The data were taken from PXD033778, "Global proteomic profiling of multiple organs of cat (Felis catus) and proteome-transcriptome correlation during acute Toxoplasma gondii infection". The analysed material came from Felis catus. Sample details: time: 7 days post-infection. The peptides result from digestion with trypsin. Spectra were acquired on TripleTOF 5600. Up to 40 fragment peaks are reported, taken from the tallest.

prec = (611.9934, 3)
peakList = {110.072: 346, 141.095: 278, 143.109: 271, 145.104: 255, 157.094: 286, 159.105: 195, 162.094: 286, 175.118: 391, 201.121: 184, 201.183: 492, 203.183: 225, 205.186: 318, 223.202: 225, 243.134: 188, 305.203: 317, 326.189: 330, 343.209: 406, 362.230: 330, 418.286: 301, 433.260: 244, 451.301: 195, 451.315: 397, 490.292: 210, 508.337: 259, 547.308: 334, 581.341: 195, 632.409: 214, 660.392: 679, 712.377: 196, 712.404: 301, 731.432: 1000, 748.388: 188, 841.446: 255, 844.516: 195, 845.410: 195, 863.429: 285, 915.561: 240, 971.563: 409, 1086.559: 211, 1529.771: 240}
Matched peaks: 175.118 y1, 343.209 y3, 581.341 y5-NH3, 712.404 y6-NH3, 841.446 y7-NH3, 863.429 b5, 971.563 y8, 1086.559 y9
Peptide: (itraq8)-LSQDDLEMVRPAR
Match confidence: probable
Precursor mass error: -7.5 ppm
Cleavages seen: 4 of 12
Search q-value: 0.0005
Organism: Felis catus
Order not fixed by the main ion series: L1-D4, L6-R10, P11-A12